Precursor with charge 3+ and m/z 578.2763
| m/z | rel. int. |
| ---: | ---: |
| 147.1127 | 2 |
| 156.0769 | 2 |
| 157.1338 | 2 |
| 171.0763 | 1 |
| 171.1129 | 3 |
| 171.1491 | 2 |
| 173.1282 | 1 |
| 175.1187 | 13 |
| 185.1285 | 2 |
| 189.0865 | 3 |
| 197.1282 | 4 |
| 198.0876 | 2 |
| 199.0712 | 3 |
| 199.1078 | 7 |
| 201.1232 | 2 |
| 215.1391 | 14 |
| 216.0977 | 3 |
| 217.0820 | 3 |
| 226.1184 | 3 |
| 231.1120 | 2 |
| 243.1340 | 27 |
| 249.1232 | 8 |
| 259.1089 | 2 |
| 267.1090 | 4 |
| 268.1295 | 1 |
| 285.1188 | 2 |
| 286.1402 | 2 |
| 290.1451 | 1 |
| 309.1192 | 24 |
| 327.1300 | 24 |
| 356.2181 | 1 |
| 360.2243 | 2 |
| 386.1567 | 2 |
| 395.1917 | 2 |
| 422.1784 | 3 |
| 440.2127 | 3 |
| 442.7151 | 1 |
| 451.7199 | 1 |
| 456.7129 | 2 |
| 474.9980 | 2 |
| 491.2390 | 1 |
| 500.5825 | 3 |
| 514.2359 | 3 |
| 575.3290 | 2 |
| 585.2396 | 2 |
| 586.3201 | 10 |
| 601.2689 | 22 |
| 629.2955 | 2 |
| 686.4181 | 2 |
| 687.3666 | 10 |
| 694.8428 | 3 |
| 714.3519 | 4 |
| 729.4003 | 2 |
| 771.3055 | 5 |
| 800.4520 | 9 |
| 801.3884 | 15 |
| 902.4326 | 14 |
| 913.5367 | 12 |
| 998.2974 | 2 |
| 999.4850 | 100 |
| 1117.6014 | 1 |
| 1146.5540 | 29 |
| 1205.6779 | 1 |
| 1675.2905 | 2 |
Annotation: y1 (175.12); y2 (290.15); y4 (514.24); y5 (601.27); y6 (714.35); y7 (801.39); y8 (902.43); y8++ (451.72); y9 (999.49); y10 (1146.55); y12++ (694.84); b2 (217.08); y8-H2O++ (442.72); y9-H2O++ (491.24); y11-H2O++ (629.30); b2-H2O (199.07); b3-H2O (327.13); b4-H2O (440.21); a2 (189.09); int(PT-CO) (171.11); int(SL-CO) (173.13); int(SQ-H2O) (198.09); int(PT) (199.11); int(SL) (201.12); int(LE-CO) (215.14); int(SQ) (216.10); int(LE) (243.13); int(PTS-H2O) (268.13); int(PTS) (286.14)
Interpretation: ESQLEFPTSLSSHDR
Conf.: almost certain
Theoretical neutral mass: 1731.8064 Da | Precursor mass error: +0.4 ppm | Share of listed intensity explained: 70% | Bonds covered: 11 of 14 | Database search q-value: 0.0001 | Taxon: Mus musculus

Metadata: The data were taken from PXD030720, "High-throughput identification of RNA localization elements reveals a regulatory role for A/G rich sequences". Source organism: Mus musculus. The sample: material: RNA pull-down eluate from differentiated neuronal cell lysate; extract: desthiobiotinylated RNA affinity purification. Proteins were subjected to digestion with trypsin. MS instrument: Q Exactive HF. Charge deconvolution was applied to those fragments whose charge was readable.